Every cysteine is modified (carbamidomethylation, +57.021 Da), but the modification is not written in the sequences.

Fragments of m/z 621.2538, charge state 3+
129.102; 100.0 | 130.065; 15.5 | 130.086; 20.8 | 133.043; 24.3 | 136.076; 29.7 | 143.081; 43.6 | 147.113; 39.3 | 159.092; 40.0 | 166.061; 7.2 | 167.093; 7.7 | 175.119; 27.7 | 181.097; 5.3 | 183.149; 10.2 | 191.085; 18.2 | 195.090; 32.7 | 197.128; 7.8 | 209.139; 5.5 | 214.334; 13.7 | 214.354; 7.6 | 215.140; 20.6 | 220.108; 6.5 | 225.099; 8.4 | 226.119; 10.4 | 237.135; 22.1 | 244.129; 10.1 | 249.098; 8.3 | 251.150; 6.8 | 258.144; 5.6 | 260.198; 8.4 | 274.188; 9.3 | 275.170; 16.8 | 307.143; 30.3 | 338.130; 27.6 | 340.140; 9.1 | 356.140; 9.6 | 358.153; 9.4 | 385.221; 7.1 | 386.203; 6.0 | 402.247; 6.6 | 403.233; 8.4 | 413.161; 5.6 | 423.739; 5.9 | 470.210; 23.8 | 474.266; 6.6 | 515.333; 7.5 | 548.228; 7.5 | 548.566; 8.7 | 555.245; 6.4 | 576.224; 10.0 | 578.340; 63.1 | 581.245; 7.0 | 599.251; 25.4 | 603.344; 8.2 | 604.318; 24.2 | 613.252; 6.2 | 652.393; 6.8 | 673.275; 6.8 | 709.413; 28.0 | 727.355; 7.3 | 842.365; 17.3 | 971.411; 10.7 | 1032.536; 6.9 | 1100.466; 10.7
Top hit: SMHGYWEEDKEYCK
Posterior probability: 99%
PTMs: only the fixed ones | Molecular formula: C81H112N20O27S2 | Mass error: -2.8 ppm | Protein: Alpha-2-macroglobulin (DPMN_107739, A0A9D4K7I7) | Residues: 764-777 | Observed mass: 1860.740 Da | Specificity: one end was not made by the enzyme
Interpreted peaks:
  129.102 y(1)-H2O
  130.086 y(1)-NH3
  133.043 imm C(cam)
  136.076 imm Y
  147.113 y(1)
  159.092 imm W
  191.085 a(2)
  307.143 y(2)
  338.130 b(3)-H2O
  356.140 b(3)
  358.153 internal HGY
  413.161 b(4)
  470.210 y(3)
  548.228 a(5)
  548.566 y(12)(3+)
  576.224 b(5)
  581.245 y(4)-H2O
  599.251 y(4)
  727.355 y(5)
  842.365 y(6)
  971.411 y(7)
  1100.466 y(8)

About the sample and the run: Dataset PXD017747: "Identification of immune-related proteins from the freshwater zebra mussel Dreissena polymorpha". Taxon: Dreissena polymorpha. Protein cleavage by trypsin. Measured on Q Exactive HF.